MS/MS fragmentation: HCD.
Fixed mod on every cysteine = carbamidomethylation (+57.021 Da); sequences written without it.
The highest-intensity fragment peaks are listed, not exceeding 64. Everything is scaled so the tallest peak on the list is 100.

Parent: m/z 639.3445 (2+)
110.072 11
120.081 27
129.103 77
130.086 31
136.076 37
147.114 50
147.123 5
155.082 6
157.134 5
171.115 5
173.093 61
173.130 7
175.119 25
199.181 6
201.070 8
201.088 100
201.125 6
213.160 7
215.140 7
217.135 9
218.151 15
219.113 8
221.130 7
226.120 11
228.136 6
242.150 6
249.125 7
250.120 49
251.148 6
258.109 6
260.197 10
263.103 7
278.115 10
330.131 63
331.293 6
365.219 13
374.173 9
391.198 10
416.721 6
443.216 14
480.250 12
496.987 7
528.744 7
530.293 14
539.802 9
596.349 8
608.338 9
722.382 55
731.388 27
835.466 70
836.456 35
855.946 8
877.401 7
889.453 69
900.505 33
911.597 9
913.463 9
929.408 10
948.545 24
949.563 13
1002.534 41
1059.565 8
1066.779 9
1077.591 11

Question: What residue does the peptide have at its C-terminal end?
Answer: That is lysine (K).

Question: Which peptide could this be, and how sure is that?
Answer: AEELLNKDFAK (99%)

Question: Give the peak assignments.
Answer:
  120.08 Imm-F
  129.10 y_1-H2O+
  130.09 y_1-NH3+
  147.11 y_1+
  173.09 a_2+
  201.09 b_2+
  201.13 y_2-NH3+
  218.15 y_2+
  219.11 FA internal
  228.14 LN internal
  263.10 DF internal
  330.13 b_3+
  365.22 y_3+
  391.20 KDF internal
  443.22 b_4+
  480.25 y_4+
  530.29 y_9-H2O++
  608.34 y_5+
  722.38 y_6+
  835.47 y_7+
  913.46 b_8+
  948.55 y_8+
  1059.57 y_9-H2O+
  1077.59 y_9+

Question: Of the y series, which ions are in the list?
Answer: y1, y2, y3, y4, y5, y6, y7, y8 and y9.

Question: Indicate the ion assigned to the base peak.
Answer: m/z 201.088 = b_2+; the first 2 residues (AE), charge 1+.

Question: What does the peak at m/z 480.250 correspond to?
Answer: The peak at m/z 480.250 is assigned to y_4+, which represents the last 4 residues (DFAK), charge 1+.

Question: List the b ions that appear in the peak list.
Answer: b2, b3, b4 and b8.